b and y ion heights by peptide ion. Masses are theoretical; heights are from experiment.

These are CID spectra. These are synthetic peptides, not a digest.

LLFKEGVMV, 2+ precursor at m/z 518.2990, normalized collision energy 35
227.175,30% b2
249.127,12% y2
316.194,1% b5^2
348.195,1% y3
374.244,4% b3
394.239,1% b7^2
405.215,5% y7^2
405.217,5% y4
459.760,18% b8^2
461.757,3% y8^2
502.339,2% b4
534.259,2% y5
631.381,1% b5
662.354,10% y6
688.403,1% b6
787.471,29% b7
809.423,100% y7
918.512,19% b8
922.507,3% y8

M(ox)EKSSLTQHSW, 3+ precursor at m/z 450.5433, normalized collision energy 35
203.094,1% b3^2
205.097,7% y1
215.098,1% y3^2
246.610,1% b4^2
277.085,2% b2
279.127,1% y4^2
290.126,1% b5^2
292.129,11% y2
329.651,26% y5^2
346.668,13% b6^2
386.193,6% y6^2
397.192,15% b7^2
405.180,1% b3
429.188,100% y3
429.709,100% y7^2
461.221,1% b8^2
473.225,1% y8^2
492.212,1% b4
529.750,7% b9^2
537.272,4% y9^2
557.247,20% y4
573.266,30% b10^2
579.244,9% b5
601.794,3% y10^2
658.294,37% y5
692.328,11% b6
771.378,1% y6
793.376,1% b7
858.410,1% y7
921.435,1% b8
945.442,1% y8
1073.537,1% y9

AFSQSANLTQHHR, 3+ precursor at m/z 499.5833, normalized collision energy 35
156.593,1% y2^2
175.119,1% y1
219.113,7% b2
225.122,1% y3^2
289.151,1% y4^2
306.145,1% b3
312.178,1% y2
339.675,1% y5^2
396.217,1% y6^2
434.203,1% b4
449.237,1% y3
453.239,1% y7^2
488.757,5% y8^2
521.235,1% b5
532.273,11% y9^2
577.295,1% y4
592.273,1% b6
593.286,1% b11^2
596.302,7% y10^2
639.819,100% y11^2
661.815,1% b12^2
678.343,1% y5
706.315,1% b7
713.353,1% y12^2
791.427,1% y6
819.400,1% b8
905.470,1% y7
920.447,1% b9
1048.506,1% b10

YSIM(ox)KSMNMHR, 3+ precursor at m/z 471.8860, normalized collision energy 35
156.593,1% y2^2
175.119,4% y1
222.113,1% y3^2
251.103,12% b2
279.134,3% y4^2
312.178,4% y2
344.655,2% y5^2
364.187,2% b3
429.198,2% b7^2
443.218,7% y3
452.218,9% y7^2
486.220,2% b8^2
511.222,2% b4
525.736,35% y8^2
551.740,2% b9^2
557.261,9% y4
582.278,100% y9^2
620.270,5% b10^2
625.794,77% y10^2
639.317,1% b5
688.302,1% y5
726.349,1% b6
775.334,2% y6
857.390,1% b7
903.429,1% y7
971.432,1% b8
1102.473,1% b9

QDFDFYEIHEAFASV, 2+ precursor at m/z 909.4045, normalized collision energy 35
276.155,4% y3
391.161,4% b3
423.224,15% y4
494.261,2% y5
501.748,1% y9^2
506.188,10% b4
583.280,1% y10^2
598.256,2% b9^2
623.304,2% y6
653.257,12% b5
656.814,3% y11^2
662.778,4% b10^2
698.296,21% b11^2
714.328,1% y12^2
760.362,59% y7
771.830,42% b12^2
787.862,3% y13^2
807.349,100% b13^2
816.320,16% b6
845.375,7% y14^2
850.865,70% b14^2
873.446,28% y8
945.362,10% b7
1002.489,36% y9
1058.447,19% b8
1165.552,39% y10
1195.505,7% b9
1312.621,18% y11
1324.548,5% b10
1395.585,37% b11
1427.648,11% y12
1542.654,26% b12
1574.716,7% y13
1613.691,10% b13
1689.743,1% y14

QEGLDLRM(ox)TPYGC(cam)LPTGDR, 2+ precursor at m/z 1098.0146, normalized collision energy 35
347.167,1% y3
428.214,1% b4
448.215,1% y4
519.737,1% y9^2
543.241,1% b5
545.268,2% y5
568.264,1% y10^2
579.285,1% b10^2
656.325,1% b6
658.352,1% y6
660.816,1% b11^2
689.327,1% b12^2
692.305,1% y12^2
770.356,2% y13^2
818.383,3% y7
825.884,1% b14^2
826.898,100% y14^2
874.411,1% b15^2
875.404,3% y8
884.411,1% y15^2
953.445,1% b17^2
959.461,1% b8
969.464,17% y17^2
1033.985,5% y18^2
1038.467,1% y9
1060.509,1% b9
1135.520,4% y10
1236.568,2% y11
1320.625,1% b11
1377.647,1% b12
1383.603,1% y12
1539.704,1% y13
1650.761,1% b14
1652.788,1% y14
1747.814,1% b15
1767.815,1% y15

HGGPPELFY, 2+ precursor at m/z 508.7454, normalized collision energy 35
182.081,31% y1
195.088,1% b2
252.109,1% b3
288.132,1% b6^2
329.150,38% y2
344.674,15% b7^2
349.162,1% b4
418.208,100% b8^2
442.234,4% y3
446.215,1% b5
571.276,1% y4
575.257,7% b6
668.329,1% y5
688.341,68% b7
765.382,1% y6
822.403,1% y7
835.410,95% b8
879.425,1% y8

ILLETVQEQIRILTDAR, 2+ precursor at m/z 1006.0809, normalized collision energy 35
340.259,1% b3
361.183,1% y3
462.231,1% y4
469.302,1% b4
479.296,1% y8^2
543.325,2% y9^2
570.350,4% b5
575.315,4% y5
607.846,1% y10^2
662.385,1% b11^2
669.418,1% b6
688.399,4% y6
721.410,1% y12^2
771.934,8% y13^2
775.469,1% b13^2
797.477,3% b7
836.455,3% y14^2
844.500,2% y7
883.507,2% b15^2
926.519,2% b8
949.539,5% y16^2
957.584,4% y8
1054.578,2% b9
1085.643,4% y9
1167.662,2% b10
1214.685,1% y10
1323.763,6% b11
1342.744,1% y11
1436.847,2% b12
1441.812,1% y12
1542.860,1% y13
1549.931,4% b13
1650.979,3% b14
1766.006,100% b15
1837.043,7% b16